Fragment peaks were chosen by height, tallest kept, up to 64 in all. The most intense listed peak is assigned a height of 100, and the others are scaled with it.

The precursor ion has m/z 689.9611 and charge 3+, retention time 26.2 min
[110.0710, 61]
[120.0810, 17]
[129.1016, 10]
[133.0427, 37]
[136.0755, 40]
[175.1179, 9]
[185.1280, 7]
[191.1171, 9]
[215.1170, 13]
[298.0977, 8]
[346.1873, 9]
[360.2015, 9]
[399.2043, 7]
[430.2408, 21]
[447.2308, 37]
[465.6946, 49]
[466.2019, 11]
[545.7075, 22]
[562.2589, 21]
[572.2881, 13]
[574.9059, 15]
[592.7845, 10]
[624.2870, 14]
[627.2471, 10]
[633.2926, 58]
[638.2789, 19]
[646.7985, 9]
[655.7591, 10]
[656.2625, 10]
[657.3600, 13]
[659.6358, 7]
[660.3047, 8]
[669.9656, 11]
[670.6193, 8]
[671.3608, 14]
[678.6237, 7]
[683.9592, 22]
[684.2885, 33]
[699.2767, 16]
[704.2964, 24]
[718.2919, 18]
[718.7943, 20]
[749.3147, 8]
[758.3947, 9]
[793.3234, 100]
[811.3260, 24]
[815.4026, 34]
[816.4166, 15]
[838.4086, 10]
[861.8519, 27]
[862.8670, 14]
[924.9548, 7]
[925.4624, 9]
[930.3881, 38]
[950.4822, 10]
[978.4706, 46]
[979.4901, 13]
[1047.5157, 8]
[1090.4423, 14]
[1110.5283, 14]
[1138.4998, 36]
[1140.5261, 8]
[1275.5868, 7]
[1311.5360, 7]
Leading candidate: [+42.0106]-RFPEVSGYC[+57.0215]HC[+57.0215]ADSQGR 0.99
Molecular formula: C85H126N28O29S2; Precursor error: -3.5 ppm; Bond coverage: 13 of 16; Source protein: Thyroglobulin (TG, P01266); Position in protein: 227-243; Neutral mass: 2066.861 Da; Residues whose order the peaks leave open: R1-F2, P3-E4, Q15-G16
Matched peaks: y1 = 175.1179 | y3 = 360.2015 | y4 = 447.2308 | y5 = 562.2589 | y6 = 633.2926 | y7 = 793.3234 | y8 = 930.3881 | y8++ = 465.6946 | y9++ = 545.7075 | y10++ = 627.2471 | y11++ = 655.7591 | y12++ = 699.2767 | y15++ = 861.8519 | y15+++ = 574.9059 | b2 = 346.1873 | b4 = 572.2881 | b5 = 671.3608 | b6 = 758.3947 | b7 = 815.4026 | b8 = 978.4706 | b9 = 1138.4998 | b10++ = 638.2789 | b11++ = 718.2919 | b13++ = 811.3260 | y2-NH3 = 215.1170 | b7-H2O++ = 399.2043 | prec-H2O+++ = 683.9592 | prec-NH3+++ = 684.2885 | int. C[+57.0215]H = 298.0977 | imm. H = 110.0710 | imm. F = 120.0810 | imm. C(cam) = 133.0427 | imm. Y = 136.0755 | y11++ isotope = 656.2625 | b11++ isotope = 718.7943

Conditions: Organism(s): Homo sapiens. Protease for the digest: trypsin. Fragment ions were generated by HCD.